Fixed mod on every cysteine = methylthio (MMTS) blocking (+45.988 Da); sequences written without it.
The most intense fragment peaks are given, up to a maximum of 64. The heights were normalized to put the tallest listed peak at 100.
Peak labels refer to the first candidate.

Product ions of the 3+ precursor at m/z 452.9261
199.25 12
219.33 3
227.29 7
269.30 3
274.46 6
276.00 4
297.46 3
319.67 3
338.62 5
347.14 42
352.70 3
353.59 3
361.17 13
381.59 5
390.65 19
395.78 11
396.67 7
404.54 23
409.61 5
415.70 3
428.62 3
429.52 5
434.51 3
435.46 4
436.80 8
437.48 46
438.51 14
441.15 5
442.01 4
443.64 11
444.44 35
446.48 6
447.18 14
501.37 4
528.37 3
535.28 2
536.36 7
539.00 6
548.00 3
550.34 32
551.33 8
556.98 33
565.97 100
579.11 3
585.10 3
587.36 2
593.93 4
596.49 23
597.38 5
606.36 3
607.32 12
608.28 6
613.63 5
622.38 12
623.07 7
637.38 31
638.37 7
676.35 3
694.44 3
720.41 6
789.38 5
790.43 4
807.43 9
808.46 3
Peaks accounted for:
y4 550.34
y5 +S 637.38
y8²⁺ +HNI 501.37
y9²⁺ +E 565.97
y10²⁺ +I 622.38
b5 607.32
b6 +I 720.41
b6²⁺ 361.17
b7 +S 807.43
b7²⁺ 404.54
y9-H2O²⁺ 556.98
a2 199.25
precursor-H2O³⁺ 447.18
y4 M+1 551.33
b5 M+1 608.28
y5 M+1 638.37
b7 M+1 808.46
Proposed peptide: LIEHNISIYVR, probability 99%
Mass error: +0.2 ppm
Matched intensity: 47%
Backbone bonds with an ion: 6 of 10
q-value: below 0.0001
Source protein: ATP-citrate synthase (BEMITA_LOCUS6533, A0A7S5LK56)
Protein positions: 367-377
Protein's organism: Bemisia tabaci
Neutral mass: 1355.756 Da

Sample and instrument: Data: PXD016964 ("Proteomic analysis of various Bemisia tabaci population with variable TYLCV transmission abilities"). The sample is from Bemisia tabaci. Whole-body proteomes of nine laboratory-reared whitefly populations from two cryptic species (MEAM1 and MED) differing in their ability to transmit Tomato yellow leaf curl virus were compared. The aim was to find insect and bacterial symbiont proteins associated with efficient virus transmission, with three biological and three technical replicates per population. Sample conditions: material: whole adult insects; medium: cotton seedlings. The peptides result from digestion with trypsin. The mass spectrometer was LTQ Orbitrap Velos. Fragment m/z values are accurate only to about 0.5.